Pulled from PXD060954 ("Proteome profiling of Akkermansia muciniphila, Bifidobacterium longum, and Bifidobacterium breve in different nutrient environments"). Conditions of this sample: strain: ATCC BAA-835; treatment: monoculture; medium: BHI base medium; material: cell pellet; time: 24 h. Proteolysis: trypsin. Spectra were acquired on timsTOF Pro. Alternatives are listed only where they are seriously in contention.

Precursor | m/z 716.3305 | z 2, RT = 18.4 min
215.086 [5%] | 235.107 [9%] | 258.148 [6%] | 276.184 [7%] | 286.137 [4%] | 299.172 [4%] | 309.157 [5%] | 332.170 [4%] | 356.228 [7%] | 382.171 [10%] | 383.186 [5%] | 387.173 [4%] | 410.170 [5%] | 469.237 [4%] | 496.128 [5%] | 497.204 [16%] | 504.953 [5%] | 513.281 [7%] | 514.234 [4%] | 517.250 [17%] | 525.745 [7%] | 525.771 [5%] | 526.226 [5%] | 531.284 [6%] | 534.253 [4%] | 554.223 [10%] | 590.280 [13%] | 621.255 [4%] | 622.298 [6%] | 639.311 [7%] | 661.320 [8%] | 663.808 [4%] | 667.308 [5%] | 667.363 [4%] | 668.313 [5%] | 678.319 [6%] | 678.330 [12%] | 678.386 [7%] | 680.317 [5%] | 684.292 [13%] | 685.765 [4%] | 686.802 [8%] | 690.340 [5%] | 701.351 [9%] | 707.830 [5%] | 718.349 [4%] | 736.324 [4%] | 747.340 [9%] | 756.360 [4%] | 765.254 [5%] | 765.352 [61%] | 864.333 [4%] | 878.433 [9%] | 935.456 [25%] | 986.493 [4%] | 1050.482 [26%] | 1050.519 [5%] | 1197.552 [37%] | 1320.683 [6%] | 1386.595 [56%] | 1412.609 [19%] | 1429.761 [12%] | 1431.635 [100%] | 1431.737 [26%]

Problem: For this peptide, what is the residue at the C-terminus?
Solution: Residue: arginine (R).

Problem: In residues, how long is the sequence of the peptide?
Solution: Residue count: 12.

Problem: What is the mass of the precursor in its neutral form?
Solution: Neutral mass: 1430.646 Da; formula: (m/z − 1.00728) × 2.

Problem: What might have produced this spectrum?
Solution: SFFDGLSM[Oxidation]EQVR, probability 99%

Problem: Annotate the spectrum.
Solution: {"235.107": "b2", "286.137": "int(DGL)", "382.171": "b3", "383.186": "y6++", "410.170": "int(FFD)", "497.204": "b4", "513.281": "y4-H2O", "525.745": "y9++", "526.226": "a5", "531.284": "y4", "554.223": "b5", "590.280": "y10-H2O++", "639.311": "a6", "663.808": "y11-H2O++", "667.308": "b6", "678.319": "y5", "701.351": "y6-CH4SO", "736.324": "b7-H2O", "747.340": "y6-H2O", "765.352": "y6", "878.433": "y7", "935.456": "y8", "1050.482": "y9", "1197.552": "y10"}

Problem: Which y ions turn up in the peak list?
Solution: y4, y5, y6, y7, y8, y9 and y10.

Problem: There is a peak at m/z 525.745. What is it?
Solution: m/z 525.745 is due to y9++, that is, the last 9 residues (DGLSMEQVR), charge 2+.